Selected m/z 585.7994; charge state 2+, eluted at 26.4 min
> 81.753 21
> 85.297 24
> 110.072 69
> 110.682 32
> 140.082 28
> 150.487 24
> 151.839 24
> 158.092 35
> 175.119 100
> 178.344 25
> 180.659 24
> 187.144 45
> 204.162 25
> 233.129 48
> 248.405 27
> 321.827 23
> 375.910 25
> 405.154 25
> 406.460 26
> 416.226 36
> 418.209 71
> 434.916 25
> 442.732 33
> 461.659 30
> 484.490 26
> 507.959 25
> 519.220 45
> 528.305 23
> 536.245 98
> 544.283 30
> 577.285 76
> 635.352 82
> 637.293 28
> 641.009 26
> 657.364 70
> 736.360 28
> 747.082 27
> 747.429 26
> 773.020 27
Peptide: RYTDTVPYR - secure, 99%
Formula: C52H79N15O16 | Monoisotopic mass: 1169.5829 Da | Matched intensity: 38% | Backbone bonds with an ion: 4 of 8 | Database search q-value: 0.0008 | Protein: 7-dehydrocholesterol reductase (dhcr7, A0A8C4EA42) | Stretches of unproven order: R1-D4, P7-Y8
Identified fragments:
  158.09 y1-NH3
  175.12 y1
  418.21 y3-NH3
  519.22 b4-NH3
  536.25 b4
  577.29 prec-NH3++
  635.35 y5
  637.29 b5
  736.36 b6

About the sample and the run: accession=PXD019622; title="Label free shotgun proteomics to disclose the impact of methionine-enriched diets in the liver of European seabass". The origin of the sample is Dicentrarchus labrax. Sample conditions: material: liver; time: 85 days of feeding. Protease used: trypsin. For these measurements the instrument was Q Exactive.